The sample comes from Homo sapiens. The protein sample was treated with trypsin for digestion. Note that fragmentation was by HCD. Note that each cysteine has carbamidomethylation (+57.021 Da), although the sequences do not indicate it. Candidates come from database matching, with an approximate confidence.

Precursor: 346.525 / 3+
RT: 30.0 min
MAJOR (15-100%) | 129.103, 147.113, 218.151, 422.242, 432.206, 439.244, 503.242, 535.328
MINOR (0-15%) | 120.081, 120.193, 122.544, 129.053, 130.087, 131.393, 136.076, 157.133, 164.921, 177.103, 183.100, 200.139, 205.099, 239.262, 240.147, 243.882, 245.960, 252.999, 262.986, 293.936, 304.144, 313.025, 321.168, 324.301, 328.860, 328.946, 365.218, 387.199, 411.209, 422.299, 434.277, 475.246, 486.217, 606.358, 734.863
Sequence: M[Oxidation]RQALGFAK
Confidence in the match: firm
Monoisotopic mass: 1036.5488 Da | Matched intensity: 81% | Backbone bonds with an ion: 7 of 8 | Protein match: Transmembrane protein 44 (TMEM44, Q2T9K0) | Location: 320-328 | Protein's organism: Homo sapiens | Measured neutral mass: 1036.553 Da | Order not fixed by the main ion series: M1-R2
Interpreted peaks: 422.242 is y4, 503.242 is b4, 218.151 is y2, 432.206 is b3, 147.113 is y1, 129.103 is y1-H2O, 535.328 is y5, 439.244 is b4-CH4SO, 475.246 is a4, 205.099 is int(GF), 130.087 is y1-NH3, 120.081 is immonium F, 304.144 is b2, 177.103 is int(GF-CO), 486.217 is b4-NH3, 606.358 is y6, 365.218 is y3, 200.139 is y2-H2O, 240.147 is b2-CH4SO